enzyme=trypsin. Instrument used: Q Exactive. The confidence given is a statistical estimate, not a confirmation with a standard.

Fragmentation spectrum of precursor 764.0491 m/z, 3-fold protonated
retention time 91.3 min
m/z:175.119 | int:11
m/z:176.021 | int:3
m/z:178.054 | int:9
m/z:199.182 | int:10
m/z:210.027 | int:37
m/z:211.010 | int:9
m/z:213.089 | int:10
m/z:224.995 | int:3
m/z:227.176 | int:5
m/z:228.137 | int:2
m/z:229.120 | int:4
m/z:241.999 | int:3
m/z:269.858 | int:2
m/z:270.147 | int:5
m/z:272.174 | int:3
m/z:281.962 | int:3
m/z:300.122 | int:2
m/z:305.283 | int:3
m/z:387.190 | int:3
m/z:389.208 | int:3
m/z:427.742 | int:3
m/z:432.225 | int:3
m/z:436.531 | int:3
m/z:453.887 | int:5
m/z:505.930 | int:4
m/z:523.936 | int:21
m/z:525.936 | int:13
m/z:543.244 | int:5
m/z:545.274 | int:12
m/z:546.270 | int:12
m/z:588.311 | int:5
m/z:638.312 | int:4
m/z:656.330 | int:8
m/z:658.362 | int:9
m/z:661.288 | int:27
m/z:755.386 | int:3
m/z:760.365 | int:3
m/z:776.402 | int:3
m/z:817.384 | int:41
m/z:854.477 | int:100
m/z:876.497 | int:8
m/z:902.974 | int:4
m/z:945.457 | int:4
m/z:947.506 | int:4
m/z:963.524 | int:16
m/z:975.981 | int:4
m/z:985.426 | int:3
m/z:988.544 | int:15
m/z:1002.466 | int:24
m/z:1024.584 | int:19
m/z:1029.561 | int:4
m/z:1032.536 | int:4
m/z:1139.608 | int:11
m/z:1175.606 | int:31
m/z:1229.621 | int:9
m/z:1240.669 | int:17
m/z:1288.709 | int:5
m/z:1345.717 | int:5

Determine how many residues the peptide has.
Peptide length = 22 residues.

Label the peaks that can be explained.
175.119 y1 | 432.225 y4 | 546.270 y5 | 661.288 y6 | 760.365 y7 | 817.384 y8 | 945.457 y9 | 1002.466 y10 | 229.120 b2 | 876.497 b8 | 963.524 b9 | 1175.606 b11 | 588.311 b11++ | 1288.709 b12 | 1345.717 b13 | 985.426 y10-NH3 | 300.122 int. SPD

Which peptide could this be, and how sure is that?
IDVLLHGQSPDIGQGVDNAADR - 0.99
Probably mixed in: STVTDGLPVIGESPR, 2+, precursor 764.41. Ions: 272.174 y2 | 389.208 b4 | 545.274 y5 | 854.477 y8 | 1024.584 y10 | 1139.608 y11 | 1240.669 y12